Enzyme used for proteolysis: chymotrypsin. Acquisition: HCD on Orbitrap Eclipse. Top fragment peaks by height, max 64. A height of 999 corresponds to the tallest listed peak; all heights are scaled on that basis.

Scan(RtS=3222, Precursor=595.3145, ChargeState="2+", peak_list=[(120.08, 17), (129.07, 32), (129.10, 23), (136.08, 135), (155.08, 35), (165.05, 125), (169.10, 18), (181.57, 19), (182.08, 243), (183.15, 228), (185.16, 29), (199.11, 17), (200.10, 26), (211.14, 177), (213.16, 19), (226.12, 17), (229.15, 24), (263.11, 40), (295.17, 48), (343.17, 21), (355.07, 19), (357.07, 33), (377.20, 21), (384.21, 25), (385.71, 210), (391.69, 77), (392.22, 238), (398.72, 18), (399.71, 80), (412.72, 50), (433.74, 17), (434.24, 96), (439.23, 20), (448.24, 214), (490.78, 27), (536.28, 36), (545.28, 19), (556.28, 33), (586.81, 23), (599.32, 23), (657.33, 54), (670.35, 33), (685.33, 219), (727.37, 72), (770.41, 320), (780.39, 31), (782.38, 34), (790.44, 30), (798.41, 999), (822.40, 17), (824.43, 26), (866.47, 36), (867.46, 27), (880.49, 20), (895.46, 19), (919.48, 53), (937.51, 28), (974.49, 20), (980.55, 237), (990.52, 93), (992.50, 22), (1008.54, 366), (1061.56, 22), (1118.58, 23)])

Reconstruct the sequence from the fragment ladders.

The precursor m/z of 595.3145 at charge 2+ translates to a neutral mass of 1188.614 Da.

y-ion series, C-terminus onward, starting at 19.018 (water plus a proton):
y1 182.08: +163.06 = Y
y2 295.17: +113.09 = L/I
y3 392.22: +97.05 = P
y? 790.44: +398.22 = unidentified residues
y? 919.48: +129.04 = E
y? 990.52: +71.04 = A
y? 1061.56: +71.04 = A
y? 1118.58: +57.02 = G
How far from the last y ion to MH+? 71.04 = A

b series, read from the N-terminus, beginning at a proton (1.007):
b? 129.07: +128.06 = a gap, perhaps Q, or A + G
b? 200.10: +71.03 = A
b? 556.28: +356.18 = unidentified residues
b? 685.33: +129.05 = E
b? 798.41: +113.08 = L/I
b? 895.46: +97.05 = P
b? 1008.54: +113.08 = L/I
MH+ - H2O - last b ion: 163.07 = Y

From b 556.28, y 790.44 and the neutral mass: 156.09 = R

The matched sequence, AGAAERELPLY, has a theoretical mass of 1188.614 Da. These steps cannot tell L from I.

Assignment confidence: very strong
Fragment ions:
m/z 129.07: b2
m/z 136.08: Imm-Y
m/z 182.08: y1
m/z 183.15: int(LP-CO)
m/z 200.10: b3
m/z 211.14: int(LP)
m/z 295.17: y2
m/z 343.17: b7^2
m/z 392.22: y3
m/z 399.71: b8^2
m/z 439.23: b9-H2O^2
m/z 448.24: b9^2
m/z 556.28: b6
m/z 586.81: parent-NH3^2
m/z 657.33: a7
m/z 685.33: b7
m/z 770.41: a8
m/z 780.39: b8-H2O
m/z 790.44: y6
m/z 798.41: b8
m/z 895.46: b9
m/z 919.48: y7
m/z 980.55: a10
m/z 990.52: y8
m/z 1008.54: b10
m/z 1061.56: y9
m/z 1118.58: y10